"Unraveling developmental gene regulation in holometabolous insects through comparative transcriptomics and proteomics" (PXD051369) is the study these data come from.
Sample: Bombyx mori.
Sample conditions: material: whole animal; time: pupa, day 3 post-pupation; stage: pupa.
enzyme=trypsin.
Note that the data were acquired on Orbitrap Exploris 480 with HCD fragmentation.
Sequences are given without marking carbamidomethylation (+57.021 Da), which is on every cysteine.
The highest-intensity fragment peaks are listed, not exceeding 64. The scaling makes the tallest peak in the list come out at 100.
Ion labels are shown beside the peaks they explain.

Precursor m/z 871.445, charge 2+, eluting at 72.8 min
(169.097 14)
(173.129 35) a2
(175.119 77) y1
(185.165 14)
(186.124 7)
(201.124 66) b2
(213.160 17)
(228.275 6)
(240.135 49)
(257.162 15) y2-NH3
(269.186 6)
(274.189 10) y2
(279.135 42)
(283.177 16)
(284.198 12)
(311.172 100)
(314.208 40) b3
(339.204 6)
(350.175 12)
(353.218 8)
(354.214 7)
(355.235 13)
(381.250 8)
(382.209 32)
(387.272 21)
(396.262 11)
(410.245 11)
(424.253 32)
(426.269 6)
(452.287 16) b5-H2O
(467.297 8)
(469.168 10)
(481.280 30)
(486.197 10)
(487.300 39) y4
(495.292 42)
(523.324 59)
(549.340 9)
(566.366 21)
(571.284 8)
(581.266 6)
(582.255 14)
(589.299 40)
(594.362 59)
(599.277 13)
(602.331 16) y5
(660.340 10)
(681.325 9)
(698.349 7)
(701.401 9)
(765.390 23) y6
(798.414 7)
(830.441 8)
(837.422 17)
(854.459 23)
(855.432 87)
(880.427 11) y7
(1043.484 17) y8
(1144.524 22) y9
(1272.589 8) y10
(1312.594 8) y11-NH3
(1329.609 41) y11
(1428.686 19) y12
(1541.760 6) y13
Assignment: TVIVGQTYDYN[+0.9840]NVVR (confidence 98%)
Molecular formula: C77H120N20O26
Theoretical neutral mass: 1740.8683 Da
Share of listed intensity explained: 33%
Bond coverage: 12 of 14
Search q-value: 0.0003
Protein match: Uncharacterized protein (A0A8R1WF36)
Residues: 21-35